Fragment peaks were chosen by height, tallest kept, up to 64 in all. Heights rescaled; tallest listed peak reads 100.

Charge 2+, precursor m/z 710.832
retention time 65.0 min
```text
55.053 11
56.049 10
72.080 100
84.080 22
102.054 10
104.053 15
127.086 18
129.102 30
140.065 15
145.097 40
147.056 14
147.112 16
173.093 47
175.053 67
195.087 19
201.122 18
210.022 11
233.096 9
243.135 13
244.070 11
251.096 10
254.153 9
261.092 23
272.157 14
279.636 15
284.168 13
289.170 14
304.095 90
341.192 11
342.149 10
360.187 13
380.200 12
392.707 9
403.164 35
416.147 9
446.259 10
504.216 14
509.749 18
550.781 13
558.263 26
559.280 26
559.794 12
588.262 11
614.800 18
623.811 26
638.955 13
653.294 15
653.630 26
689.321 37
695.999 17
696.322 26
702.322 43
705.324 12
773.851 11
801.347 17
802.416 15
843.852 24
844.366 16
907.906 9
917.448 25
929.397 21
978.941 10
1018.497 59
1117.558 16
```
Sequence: (carb)-MEVTDSLNFGHK
Reliability: 90%
Not ruled out: none found
PTMs: carbamylation on the N-terminus
Calculated monoisotopic mass: 1419.6453 Da
Bonds covered: 8 of 11
Measured neutral mass: 1419.649 Da
Fragment matches: {"147.112": "y1", "284.168": "y2", "341.192": "y3", "802.416": "y7", "917.448": "y8", "1018.497": "y9", "509.749": "y9(2+)", "1117.558": "y10", "559.280": "y10(2+)", "623.811": "y11(2+)", "175.053": "b1", "304.095": "b2", "403.164": "b3", "504.216": "b4", "129.102": "y1-H2O", "392.707": "y7-H2O(2+)", "550.781": "y10-NH3(2+)", "614.800": "y11-H2O(2+)", "801.347": "b7-H2O", "147.056": "a1", "702.322": "p-NH3(2+)", "195.087": "int(GH)", "201.122": "int(VT)", "72.080": "imm V", "84.080": "imm K-NH3", "102.054": "imm E", "104.053": "imm M"}

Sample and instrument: The sample material stems from Haloferax mediterranei ATCC 33500. Conditions of this sample: strain: R-4 (ATCC 33500); material: membrane fraction (detergent micelles); genotype: wild type; treatment: anaerobic with 50 mM nitrate (denitrifying); time: 6 days anaerobic incubation; medium: 20% salt water with 0.5% yeast extract; extract: Triton X-100 solubilised membrane proteins; method: reversed-phase peptide LC, positive ESI QTOF, Auto MS/MS. Enzymatic digestion was performed using trypsin. The fragments were produced by CID.